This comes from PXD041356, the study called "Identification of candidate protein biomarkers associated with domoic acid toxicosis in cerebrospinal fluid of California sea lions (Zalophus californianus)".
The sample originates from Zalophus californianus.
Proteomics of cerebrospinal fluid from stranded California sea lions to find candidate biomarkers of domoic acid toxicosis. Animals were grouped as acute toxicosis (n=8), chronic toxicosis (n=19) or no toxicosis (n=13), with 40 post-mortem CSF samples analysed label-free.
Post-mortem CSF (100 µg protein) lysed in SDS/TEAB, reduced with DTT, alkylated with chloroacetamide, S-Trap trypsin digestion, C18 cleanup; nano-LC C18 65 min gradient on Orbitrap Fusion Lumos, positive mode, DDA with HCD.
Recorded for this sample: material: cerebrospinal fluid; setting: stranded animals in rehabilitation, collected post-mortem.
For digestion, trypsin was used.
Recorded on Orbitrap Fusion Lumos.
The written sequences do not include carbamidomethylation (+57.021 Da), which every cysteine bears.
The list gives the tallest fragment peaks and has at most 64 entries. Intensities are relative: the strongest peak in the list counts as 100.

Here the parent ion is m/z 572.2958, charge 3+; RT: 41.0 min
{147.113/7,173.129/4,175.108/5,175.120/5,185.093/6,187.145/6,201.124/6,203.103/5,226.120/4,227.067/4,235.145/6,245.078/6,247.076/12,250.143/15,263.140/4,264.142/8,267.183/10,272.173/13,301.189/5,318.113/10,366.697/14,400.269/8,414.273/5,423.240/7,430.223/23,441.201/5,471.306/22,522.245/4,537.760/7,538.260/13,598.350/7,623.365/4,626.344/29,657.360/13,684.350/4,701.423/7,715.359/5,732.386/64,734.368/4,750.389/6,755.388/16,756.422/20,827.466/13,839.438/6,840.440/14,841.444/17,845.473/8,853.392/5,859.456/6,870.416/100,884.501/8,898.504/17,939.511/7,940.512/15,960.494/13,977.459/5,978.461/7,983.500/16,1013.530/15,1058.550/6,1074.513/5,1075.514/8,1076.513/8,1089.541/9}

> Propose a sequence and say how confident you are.
RWSPVEDICTAKPR (prob. 0.99)

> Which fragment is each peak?
175.120 y1, 185.093 int. SP, 227.067 int. ED-H2O, 245.078 int. ED, 264.142 b4 2+, 272.173 y2, 301.189 int. TAK, 366.697 y6 2+, 400.269 y3, 423.240 y7 2+, 430.223 b3, 441.201 int. PVED, 471.306 y4, 598.350 a5, 626.344 b5, 715.359 y6-NH3, 732.386 y6, 755.388 b6, 827.466 y7-H2O, 845.473 y7, 853.392 b7-NH3, 870.416 b7, 960.494 y8, 983.500 b8, 1089.541 y9